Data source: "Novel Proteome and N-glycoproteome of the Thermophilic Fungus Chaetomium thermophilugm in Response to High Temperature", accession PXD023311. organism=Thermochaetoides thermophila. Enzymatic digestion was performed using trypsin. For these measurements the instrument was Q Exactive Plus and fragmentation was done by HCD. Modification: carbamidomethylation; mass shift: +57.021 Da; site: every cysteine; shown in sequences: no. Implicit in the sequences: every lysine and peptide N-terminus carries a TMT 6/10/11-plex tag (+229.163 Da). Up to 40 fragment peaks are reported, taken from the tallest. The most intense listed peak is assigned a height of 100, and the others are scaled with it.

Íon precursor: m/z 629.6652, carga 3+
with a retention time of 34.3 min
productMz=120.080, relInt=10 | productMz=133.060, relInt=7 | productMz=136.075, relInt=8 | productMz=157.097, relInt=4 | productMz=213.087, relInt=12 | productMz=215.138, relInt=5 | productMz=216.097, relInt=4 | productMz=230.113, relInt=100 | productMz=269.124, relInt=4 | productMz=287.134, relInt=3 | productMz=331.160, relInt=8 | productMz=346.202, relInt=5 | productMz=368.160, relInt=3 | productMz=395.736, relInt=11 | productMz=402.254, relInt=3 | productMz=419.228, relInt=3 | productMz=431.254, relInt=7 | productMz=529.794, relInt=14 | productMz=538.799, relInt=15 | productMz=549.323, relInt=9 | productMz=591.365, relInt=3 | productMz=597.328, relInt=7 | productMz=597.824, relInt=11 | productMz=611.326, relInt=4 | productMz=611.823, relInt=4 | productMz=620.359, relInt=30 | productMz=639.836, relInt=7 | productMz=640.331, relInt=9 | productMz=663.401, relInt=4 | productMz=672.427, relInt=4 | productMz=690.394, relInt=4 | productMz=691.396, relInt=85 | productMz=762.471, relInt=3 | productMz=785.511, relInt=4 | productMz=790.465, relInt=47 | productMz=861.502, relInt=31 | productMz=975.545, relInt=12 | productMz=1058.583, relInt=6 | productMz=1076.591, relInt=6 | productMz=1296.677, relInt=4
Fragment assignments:
mz,ion
230.113,y2
691.396,b5
790.465,b6
861.502,b7
620.359,b4
213.087,y2-17
975.545,b8
120.080,F immonium
549.323,b3
136.075,Y immonium
331.160,y3
133.060,y1
1076.591,b9
1058.583,b9-18
215.138,int(LT)
216.097,int(NT)
1296.677,b11
663.401,a5
269.124,int(ANT-18)
287.134,int(ANT)
419.228,int(GFLT)
368.160,int(YGF)
402.254,b2
762.471,a6
Leading candidate: ATFAAVANTYGFLTPN (99%)
Calculated monoisotopic mass: 1885.9777 Da | Error: -2.1 ppm | Matched intensity: 78% | Neutral mass: 1885.974 Da | Peptide ends: one end was not made by the enzyme | Residues whose order the peaks leave open: A1-T2, Y10-G11, F12-L13